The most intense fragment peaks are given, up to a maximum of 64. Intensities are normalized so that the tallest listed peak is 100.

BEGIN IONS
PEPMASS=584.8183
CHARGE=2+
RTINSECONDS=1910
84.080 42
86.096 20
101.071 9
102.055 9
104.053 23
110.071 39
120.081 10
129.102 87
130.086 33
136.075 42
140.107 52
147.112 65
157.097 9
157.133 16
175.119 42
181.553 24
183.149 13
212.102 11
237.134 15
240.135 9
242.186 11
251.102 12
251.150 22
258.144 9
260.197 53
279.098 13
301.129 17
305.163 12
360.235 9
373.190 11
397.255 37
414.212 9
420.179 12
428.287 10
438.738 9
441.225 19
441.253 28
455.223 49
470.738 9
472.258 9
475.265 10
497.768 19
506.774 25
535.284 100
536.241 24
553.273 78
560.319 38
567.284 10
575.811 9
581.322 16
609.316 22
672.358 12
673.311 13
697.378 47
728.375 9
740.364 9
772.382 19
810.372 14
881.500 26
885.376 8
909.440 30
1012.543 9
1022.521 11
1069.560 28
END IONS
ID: VGMK(prop)HYHLK (probable, 90%)
Theoretical neutral mass: 1167.6223 Da; Precursor error: -0.2 ppm; Matched intensity: 66%; Bond coverage: 8 of 8; Taxon: Homo sapiens; Measured neutral mass: 1167.622 Da
Interpreted peaks:
* 84.080 = Imm-K-17
* 86.096 = Imm-L/I
* 104.053 = Imm-M
* 110.071 = Imm-H
* 129.102 = a2
* 130.086 = y1-17
* 136.075 = Imm-Y
* 147.112 = y1
* 157.097 = b2
* 242.186 = y2-18
* 251.150 = int(HL)
* 260.197 = y2
* 301.129 = int(HY)
* 305.163 = b5^2
* 373.190 = int(GMK(prop))
* 397.255 = y3
* 414.212 = int(YHL)
* 441.253 = y6^2
* 455.223 = b7^2
* 472.258 = b4
* 506.774 = y7^2
* 535.284 = y8^2
* 560.319 = y4
* 575.811 = precursor-18^2
* 581.322 = a5
* 609.316 = b5
* 697.378 = y5
* 772.382 = b6
* 881.500 = y6
* 909.440 = b7
* 1012.543 = y7
* 1022.521 = b8
* 1069.560 = y8

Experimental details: The study covers Escherichia coli and Homo sapiens. Live, formaldehyde-fixed or fixed+permeabilized A549 cells labeled with 1 mM NHS ester for 30 min, Tris-quenched, formaldehyde reversed by boiling, SP3 cleanup, trypsin digest, C18 ZipTip; nanoLC C18 50 cm, Orbitrap Eclipse DDA stepped HCD. Sample details: strain: A549; material: cells; treatment: 4% formaldehyde fixation; dose: 1 mM labeling reagent; time: 30 min labeling; medium: Ham's F-12K with 10% FBS. Proteolysis: trypsin. Which instrument and fragmentation? Orbitrap Eclipse and HCD.